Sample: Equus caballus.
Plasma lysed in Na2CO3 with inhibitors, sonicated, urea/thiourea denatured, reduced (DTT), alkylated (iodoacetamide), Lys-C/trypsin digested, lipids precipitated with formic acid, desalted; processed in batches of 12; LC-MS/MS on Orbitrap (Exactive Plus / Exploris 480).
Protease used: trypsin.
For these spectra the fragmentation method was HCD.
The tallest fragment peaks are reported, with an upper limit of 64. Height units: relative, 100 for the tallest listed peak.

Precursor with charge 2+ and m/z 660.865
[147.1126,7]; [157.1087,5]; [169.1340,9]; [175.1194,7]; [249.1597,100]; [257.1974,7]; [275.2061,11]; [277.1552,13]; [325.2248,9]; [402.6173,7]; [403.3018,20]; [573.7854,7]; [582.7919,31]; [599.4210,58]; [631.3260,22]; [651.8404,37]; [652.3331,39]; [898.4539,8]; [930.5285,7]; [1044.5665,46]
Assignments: y1 +K at 147.1126; y2 +K at 275.2061; y3 +K at 403.3018; y5 +PV at 599.4210; y8 +TDD at 930.5285; y10 +GG at 1044.5665; b2 +YL at 277.1552; y2-18 at 257.1974; a2 at 249.1597; internal-PVK at 325.2248
Proposed sequence: YLGGTDDPVKKK 0.90
Modifications: none
Molecular formula: C59H97N15O19
Matched intensity: 62%
Backbone bonds with an ion: 6 of 11
Measured neutral mass: 1319.715 Da